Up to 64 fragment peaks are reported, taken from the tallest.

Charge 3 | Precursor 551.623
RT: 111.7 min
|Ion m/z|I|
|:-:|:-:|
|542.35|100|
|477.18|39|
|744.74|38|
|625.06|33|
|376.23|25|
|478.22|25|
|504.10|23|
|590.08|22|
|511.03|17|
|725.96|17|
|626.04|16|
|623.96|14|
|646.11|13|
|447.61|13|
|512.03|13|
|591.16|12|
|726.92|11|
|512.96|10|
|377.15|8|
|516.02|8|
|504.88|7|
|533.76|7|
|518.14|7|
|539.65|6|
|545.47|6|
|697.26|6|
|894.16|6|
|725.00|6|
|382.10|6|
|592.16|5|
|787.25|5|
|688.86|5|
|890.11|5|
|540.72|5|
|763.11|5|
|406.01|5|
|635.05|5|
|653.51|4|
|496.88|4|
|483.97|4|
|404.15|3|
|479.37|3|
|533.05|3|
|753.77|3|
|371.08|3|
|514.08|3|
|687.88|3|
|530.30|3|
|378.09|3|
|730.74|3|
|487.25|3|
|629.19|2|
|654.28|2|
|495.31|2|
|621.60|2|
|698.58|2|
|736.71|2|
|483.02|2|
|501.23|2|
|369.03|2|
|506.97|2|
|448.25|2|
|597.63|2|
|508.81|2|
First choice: [TMT6plex]-EYLQMLQNGSLQ (confidence 90%)
Modified residues: a TMT 6/10/11-plex tag on the N-terminus
Formula: C69[13C]4H118N17[15N]O23S
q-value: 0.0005
Taxon: Mus musculus
Order not shown by the fragments: E1-N8, G9-Q12
What each peak is: 404.15 is y4; 504.10 is b6++ or b2-H2O; 625.06 is b8++; 744.74 is b11-H2O++

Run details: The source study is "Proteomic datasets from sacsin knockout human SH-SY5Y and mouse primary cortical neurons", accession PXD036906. The sample derives from Mus musculus. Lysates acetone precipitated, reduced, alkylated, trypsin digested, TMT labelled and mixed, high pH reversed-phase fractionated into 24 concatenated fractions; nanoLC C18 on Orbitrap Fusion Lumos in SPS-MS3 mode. Peptides were generated by digestion with trypsin. Peptide fragmentation: CID. Fragment tolerance: 0.5 m/z.